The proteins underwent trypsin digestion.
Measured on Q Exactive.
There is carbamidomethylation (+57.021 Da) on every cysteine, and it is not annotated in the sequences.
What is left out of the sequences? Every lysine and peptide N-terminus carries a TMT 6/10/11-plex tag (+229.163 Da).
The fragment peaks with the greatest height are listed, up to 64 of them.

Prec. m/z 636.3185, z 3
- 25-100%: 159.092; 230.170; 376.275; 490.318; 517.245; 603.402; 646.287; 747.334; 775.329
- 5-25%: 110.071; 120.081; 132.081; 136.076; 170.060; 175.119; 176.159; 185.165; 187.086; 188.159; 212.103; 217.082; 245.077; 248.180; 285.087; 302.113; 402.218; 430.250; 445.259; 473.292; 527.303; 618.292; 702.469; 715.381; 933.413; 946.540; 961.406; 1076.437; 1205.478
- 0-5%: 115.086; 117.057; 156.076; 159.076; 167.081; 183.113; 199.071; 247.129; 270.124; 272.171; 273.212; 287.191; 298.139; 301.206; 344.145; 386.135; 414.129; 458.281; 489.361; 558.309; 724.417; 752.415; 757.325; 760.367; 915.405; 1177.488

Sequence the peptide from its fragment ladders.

For the precursor at m/z 636.3185 in charge state 3+, the neutral mass is 1905.934 Da.

y fragments, read from the C-terminus, starting with one water and one proton (19.018):
y1 376.275: +357.257 = K(+229.16)
y2 490.318: +114.043 = N
y3 603.402: +113.084 = L/I
y4 702.469: +99.067 = V
y6 946.540: +244.071 = perhaps D + E, or M(+15.99) + P (order unknown)
End of the y ladder to MH+: 960.40 = a stretch that the mass alone does not identify

b ladder (N-terminus first), start = proton (1.007):
b1 287.191: +286.184 = G with the terminal +229.16
b2 402.218: +115.027 = D
b3 517.245: +115.027 = D
b4 646.287: +129.042 = E
b5 775.329: +129.042 = E
b6 961.406: +186.077 = W
b7 1076.437: +115.031 = a gap consistent with D
b8 1205.478: +129.041 = E

Putting the steps together: GDDEEW(115.031 Da)EVLNK. This is not a full sequence. Read L as L or I.

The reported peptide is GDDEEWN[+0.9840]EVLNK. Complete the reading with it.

- N[+0.9840]: calculated 115.027, observed 115.031
Its calculated mass is 1905.936 Da, and the precursor gives 1905.934.

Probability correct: 99%
Peak labels: immonium W (159.092), internal DE-CO (217.082), whole tag (230.170), internal DE (245.077), b1 (287.191), internal WN[+0.9840] (302.113), internal N[+0.9840]EV (344.145), y1 (376.275), b2 (402.218), y2-NH3 (473.292), y2 (490.318), b3 (517.245), y3 (603.402), a4 (618.292), b4 (646.287), y4 (702.469), a5 (747.334), b5-H2O (757.325), b5 (775.329), a6 (933.413), y6 (946.540), b6 (961.406), b7 (1076.437), a8 (1177.488), b8 (1205.478)